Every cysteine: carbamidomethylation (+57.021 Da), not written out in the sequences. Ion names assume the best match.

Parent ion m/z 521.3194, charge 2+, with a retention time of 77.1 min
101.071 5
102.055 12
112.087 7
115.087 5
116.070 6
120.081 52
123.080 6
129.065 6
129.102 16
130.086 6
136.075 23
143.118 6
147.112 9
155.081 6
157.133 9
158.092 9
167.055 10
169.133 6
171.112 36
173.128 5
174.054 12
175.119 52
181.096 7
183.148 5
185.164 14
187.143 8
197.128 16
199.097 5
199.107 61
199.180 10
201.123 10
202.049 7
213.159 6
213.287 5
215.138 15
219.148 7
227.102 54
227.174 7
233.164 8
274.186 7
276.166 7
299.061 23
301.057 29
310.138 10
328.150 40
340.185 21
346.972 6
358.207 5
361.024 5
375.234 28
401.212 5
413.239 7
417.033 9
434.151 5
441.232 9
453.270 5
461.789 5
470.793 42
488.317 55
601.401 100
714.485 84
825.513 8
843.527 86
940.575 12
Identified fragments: 175.119: y1 +R; 274.186: y2 +V; 375.234: y3 +T; 488.317: y4 +L; 601.401: y5 +I; 714.485: y6 +I; 843.527: y7 +E; 940.575: y8 +P; 470.793: y8++; 199.107: b2 +TP; 328.150: b3 +E; 441.232: b4 +I; 158.092: y1-NH3; 358.207: y3-NH3; 825.513: y7-H2O; 461.789: y8-H2O++; 181.096: b2-H2O; 310.138: b3-H2O; 171.112: a2; 413.239: a4; 173.128: internal-TV-CO; 187.143: internal-LT-CO; 197.128: internal-LT-H2O; 199.180: internal-II-CO; 201.123: internal-TV; 215.138: internal-LT; 227.102: internal-PE; 227.174: internal-II; 340.185: internal-PEI; 453.270: internal-PEII; 102.055: imm(E); 112.087: imm(R-NH3)
Likeliest peptide: TPEIILTVR, 99%
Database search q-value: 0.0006
From protein: Protocadherin Fat 4 (FAT4, A0A2B4T2G2)
Location: 208-216
Protein's organism: Stylophora pistillata
Observed mass: 1040.624 Da
Residues the ladder does not order: none

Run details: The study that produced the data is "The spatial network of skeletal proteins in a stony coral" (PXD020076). The sample was prepared from Stylophora pistillata. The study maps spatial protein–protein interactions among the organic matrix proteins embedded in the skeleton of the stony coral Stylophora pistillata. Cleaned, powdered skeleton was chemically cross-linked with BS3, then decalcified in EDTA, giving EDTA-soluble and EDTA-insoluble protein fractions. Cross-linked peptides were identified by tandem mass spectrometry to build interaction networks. Sample details: material: skeleton (cleaned skeletal powder); treatment: BS3 cross-linking; extract: EDTA-insoluble skeletal organic matrix. Cleavage enzyme: trypsin. Instrument = Q Exactive HF.